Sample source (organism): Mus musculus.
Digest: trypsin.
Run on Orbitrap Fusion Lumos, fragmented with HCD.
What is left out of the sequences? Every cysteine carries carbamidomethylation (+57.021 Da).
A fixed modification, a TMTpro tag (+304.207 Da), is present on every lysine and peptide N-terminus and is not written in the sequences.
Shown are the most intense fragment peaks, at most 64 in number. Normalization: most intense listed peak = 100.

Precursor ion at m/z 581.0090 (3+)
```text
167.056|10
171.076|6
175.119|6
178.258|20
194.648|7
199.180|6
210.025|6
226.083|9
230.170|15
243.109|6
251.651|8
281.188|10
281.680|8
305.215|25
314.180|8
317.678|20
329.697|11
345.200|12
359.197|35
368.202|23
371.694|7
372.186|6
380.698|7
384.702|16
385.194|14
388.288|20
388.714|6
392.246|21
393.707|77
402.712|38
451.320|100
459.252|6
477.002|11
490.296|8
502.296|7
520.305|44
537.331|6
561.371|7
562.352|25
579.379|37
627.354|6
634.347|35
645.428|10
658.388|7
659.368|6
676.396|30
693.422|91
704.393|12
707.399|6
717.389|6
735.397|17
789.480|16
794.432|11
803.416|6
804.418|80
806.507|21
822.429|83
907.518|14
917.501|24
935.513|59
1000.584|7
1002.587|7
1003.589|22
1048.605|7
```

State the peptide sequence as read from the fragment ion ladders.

Taking the precursor at m/z 581.0090 with its charge of 3+, we get a neutral mass of 1740.005 Da.

y series (read from the C-terminus; start 19.018, water plus a proton):
y1 451.320: +432.302 = K(+304.21)
y2 579.379: +128.059 = Q
y3 693.422: +114.043 = N
y4 806.507: +113.085 = L/I
Gap from the last y ion to MH+: 934.51 = an unassigned stretch

Reading from the N-terminal end, the b series starts at a proton (1.007):
b1 392.246: +391.239 = S with the terminal +304.21
b2 520.305: +128.059 = Q
b3 634.347: +114.042 = N
b4 735.397: +101.050 = T
b5 822.429: +87.032 = S
b6 935.513: +113.084 = L/I
b7 1048.605: +113.092 = L/I
From the last b ion to the whole peptide (MH+ - H2O): 674.40 = an unassigned stretch

The peptide comes out as SQNTSLINQK, calculated mass 1740.003 Da. The ladders do not distinguish L from I.

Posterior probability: 99%
Matched peaks: 451.320: y1, 579.379: y2, 693.422: y3, 806.507: y4, 392.246: b1, 520.305: b2, 634.347: b3, 735.397: b4, 822.429: b5, 935.513: b6, 1048.605: b7, 561.371: y2-H2O, 562.352: y2-NH3, 281.680: y2-NH3^2, 676.396: y3-NH3, 789.480: y4-NH3, 502.296: b2-H2O, 717.389: b4-H2O, 804.418: b5-H2O, 917.501: b6-H2O, 707.399: a4, 794.432: a5, 907.518: a6, 243.109: int(QN), 305.215: cleaved tag